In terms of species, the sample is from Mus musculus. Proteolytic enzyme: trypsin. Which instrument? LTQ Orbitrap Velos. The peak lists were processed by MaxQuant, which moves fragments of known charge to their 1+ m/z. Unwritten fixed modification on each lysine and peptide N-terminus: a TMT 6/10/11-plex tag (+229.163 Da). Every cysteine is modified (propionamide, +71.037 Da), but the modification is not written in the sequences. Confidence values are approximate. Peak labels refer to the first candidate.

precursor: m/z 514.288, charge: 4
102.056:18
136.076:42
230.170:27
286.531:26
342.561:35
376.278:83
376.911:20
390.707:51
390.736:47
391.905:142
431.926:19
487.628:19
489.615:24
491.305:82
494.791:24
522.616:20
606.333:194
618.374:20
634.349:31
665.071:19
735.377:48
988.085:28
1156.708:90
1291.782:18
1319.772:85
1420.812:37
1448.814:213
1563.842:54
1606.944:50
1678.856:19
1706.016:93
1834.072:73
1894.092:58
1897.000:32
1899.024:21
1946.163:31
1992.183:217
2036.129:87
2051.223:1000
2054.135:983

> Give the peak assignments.
E immonium 102.056
Y immonium 136.076
intact tag 230.170
b(3)^3+ 286.531
b(5)^3+ 342.561
y(1) 376.278
y(2) 491.305
y(3) 606.333
y(4) 735.377
b(6) 1156.708
a(7) 1291.782
b(7) 1319.772
a(8) 1420.812
b(8) 1448.814
b(9) 1563.842
b(10) 1678.856
precursor 2054.135

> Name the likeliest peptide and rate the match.
RKNPAMYEN(+0.98)DK (confidence 99%)

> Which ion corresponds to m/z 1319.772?
m/z 1319.772 is assigned as b(7), that is, the first 7 residues (RKNPAMY), charge 1+.

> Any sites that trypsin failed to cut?
Number missed: 2, directly after R1 and K2.